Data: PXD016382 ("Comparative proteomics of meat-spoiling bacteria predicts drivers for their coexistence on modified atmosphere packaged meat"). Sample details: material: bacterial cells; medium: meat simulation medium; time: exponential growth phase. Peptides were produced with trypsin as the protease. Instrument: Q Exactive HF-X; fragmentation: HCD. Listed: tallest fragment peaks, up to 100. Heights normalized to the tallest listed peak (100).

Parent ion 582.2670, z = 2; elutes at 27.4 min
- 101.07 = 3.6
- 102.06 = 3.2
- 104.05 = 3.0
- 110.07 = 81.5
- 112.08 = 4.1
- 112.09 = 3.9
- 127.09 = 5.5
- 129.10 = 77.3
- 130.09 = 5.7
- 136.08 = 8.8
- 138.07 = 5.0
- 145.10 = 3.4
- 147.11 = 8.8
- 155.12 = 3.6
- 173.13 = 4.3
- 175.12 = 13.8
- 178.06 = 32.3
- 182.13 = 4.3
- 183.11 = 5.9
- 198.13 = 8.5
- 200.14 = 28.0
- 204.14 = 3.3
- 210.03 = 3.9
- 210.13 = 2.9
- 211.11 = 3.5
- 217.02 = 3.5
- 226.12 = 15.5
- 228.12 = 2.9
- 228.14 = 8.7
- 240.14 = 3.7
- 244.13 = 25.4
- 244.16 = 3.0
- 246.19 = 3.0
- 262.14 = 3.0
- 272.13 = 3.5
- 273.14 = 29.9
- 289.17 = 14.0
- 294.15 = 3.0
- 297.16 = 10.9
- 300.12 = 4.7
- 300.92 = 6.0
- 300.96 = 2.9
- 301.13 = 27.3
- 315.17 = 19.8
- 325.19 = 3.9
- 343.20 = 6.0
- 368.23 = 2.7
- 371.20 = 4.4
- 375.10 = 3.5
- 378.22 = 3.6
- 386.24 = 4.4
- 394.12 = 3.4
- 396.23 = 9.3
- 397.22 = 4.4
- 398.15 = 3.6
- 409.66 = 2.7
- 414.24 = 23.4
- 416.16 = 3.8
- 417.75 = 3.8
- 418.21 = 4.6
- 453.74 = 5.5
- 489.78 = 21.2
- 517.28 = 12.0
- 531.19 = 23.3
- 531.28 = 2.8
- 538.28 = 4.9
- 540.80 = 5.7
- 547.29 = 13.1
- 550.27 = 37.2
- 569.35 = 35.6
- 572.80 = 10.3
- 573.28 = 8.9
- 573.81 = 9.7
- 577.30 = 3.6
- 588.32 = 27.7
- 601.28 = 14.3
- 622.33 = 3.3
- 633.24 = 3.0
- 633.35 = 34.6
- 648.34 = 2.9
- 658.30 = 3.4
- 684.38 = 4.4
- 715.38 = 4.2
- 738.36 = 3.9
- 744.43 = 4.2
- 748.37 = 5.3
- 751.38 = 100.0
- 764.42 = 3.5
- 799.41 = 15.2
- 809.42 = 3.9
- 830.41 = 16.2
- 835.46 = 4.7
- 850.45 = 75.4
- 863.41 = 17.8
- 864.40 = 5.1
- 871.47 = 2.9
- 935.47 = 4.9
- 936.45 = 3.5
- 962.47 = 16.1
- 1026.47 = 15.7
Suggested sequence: HYDDPM(ox)TIR [confident]
PTMs: oxidation on M6
Formula: C49H74N14O17S
Monoisotopic mass: 1162.5077 Da
Precursor mass error: +10.1 ppm
Backbone bonds with an ion: 5 of 8
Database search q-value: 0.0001
Neutral mass: 1162.519 Da
Residues whose order the peaks leave open: P5-I8
What each peak is:
  104.05 imm. M
  110.07 imm. H
  112.09 imm. R-NH3
  136.08 imm. Y
  175.12 y1
  273.14 a2
  301.13 b2
  398.15 b3-H2O
  416.16 b3
  531.19 b4
  550.27 parent-CH4SO²⁺
  569.35 y5-CH4SO
  633.35 y5
  684.38 y6-CH4SO
  748.37 y6
  799.41 y7-CH4SO
  863.41 y7
  962.47 y8-CH4SO
  1026.47 y8